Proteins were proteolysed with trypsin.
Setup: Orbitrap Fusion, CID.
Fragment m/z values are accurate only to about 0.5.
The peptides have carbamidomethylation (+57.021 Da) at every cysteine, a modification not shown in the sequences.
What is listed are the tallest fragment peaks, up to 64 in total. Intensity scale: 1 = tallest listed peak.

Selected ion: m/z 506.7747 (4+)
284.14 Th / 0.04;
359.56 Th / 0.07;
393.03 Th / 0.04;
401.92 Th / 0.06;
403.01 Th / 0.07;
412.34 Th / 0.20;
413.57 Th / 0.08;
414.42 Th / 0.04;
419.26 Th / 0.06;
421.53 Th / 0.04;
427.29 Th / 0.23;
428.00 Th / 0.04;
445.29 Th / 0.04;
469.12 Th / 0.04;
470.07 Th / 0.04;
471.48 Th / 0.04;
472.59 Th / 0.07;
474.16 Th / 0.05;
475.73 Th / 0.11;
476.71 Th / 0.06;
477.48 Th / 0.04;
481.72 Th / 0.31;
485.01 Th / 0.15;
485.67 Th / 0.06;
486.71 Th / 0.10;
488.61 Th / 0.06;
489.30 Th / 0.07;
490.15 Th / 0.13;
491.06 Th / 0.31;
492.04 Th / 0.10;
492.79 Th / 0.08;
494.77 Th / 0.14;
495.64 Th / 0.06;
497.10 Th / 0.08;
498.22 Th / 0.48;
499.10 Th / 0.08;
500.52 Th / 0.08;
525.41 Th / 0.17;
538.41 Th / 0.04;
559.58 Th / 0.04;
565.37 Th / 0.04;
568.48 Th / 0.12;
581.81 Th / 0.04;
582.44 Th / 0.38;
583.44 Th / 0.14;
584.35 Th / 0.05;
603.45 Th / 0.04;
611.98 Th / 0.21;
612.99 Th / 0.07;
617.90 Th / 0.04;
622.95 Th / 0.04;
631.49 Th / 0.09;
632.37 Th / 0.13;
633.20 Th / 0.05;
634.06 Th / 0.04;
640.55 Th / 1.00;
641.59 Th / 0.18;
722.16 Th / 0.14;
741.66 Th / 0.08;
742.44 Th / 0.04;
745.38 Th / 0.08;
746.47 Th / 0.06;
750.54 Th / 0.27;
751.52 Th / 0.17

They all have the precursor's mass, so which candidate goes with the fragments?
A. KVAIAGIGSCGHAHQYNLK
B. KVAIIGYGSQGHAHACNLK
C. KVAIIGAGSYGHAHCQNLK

B, KVAIIGYGSQGHAHACNLK. Matched b and y ion counts: 7 for A, 21 for B and 10 for C.

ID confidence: secure
Peak assignments: 412.34 -> b4 | 475.73 -> y8^2 or y13-H2O^3 | 481.72 -> y13^3 | 525.41 -> b5 | 568.48 -> y10^2 | 582.44 -> b6 | 583.44 -> b6 M+1 | 611.98 -> y11^2 | 640.55 -> y12^2 | 722.16 -> y13^2 | 745.38 -> b7 | 750.54 -> y14^2